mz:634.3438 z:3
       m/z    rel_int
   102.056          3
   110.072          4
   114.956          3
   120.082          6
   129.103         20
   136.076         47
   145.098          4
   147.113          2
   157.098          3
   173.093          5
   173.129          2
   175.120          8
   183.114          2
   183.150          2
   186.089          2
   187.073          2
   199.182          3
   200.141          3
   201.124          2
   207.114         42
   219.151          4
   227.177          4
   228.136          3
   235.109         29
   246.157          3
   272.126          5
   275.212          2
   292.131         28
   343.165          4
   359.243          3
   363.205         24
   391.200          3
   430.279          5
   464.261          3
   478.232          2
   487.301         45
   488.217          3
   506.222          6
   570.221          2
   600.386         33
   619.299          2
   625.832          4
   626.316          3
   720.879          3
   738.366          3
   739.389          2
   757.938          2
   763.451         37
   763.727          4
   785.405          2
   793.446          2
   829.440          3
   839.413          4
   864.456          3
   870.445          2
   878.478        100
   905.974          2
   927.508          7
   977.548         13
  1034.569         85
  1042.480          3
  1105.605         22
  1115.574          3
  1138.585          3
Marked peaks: 147.113 y(1); 275.212 y(2); 757.938 y(12)²⁺; 793.446 y(13)²⁺; 187.073 b(2); 1042.480 b(9); 129.103 y(1)-H2O; 102.056 Imm-E; 110.072 Imm-H; 136.076 Imm-Y
ID: ADEAHLLYEVLKDEKK - 0.90
PTMs: none | Formula: C85H137N21O28 | Calculated monoisotopic mass: 1899.9942 Da | Bond coverage: 6 of 15 | Source protein: RQC P-site tRNA stabilizing factor (rqcP, A0A8S0WVV9) | Measured neutral mass: 1900.010 Da
Likely interfering peptide: YAGVDYIGALAR, charge 2, m/z 634.84; its peaks: 175.120 y(1); 235.109 b(2); 246.157 y(2); 292.131 b(3); 359.243 y(3); 391.200 b(4); 430.279 y(4); 487.301 y(5); 600.386 y(6); 763.451 y(7); 878.478 y(8); 977.548 y(9); 1034.569 y(10); 1105.605 y(11)

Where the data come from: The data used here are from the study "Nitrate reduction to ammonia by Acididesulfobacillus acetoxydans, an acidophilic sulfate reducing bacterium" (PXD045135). This sample is of Acididesulfobacillus acetoxydans origin. Sample conditions: strain: DSM 29876; material: cells; medium: anoxic basal medium with glycerol and yeast extract; time: mid-exponential phase; treatment: nitrate as electron acceptor (20 mM nitrate). Protease: trypsin. Spectra were recorded on Orbitrap Exploris 480 using HCD fragmentation.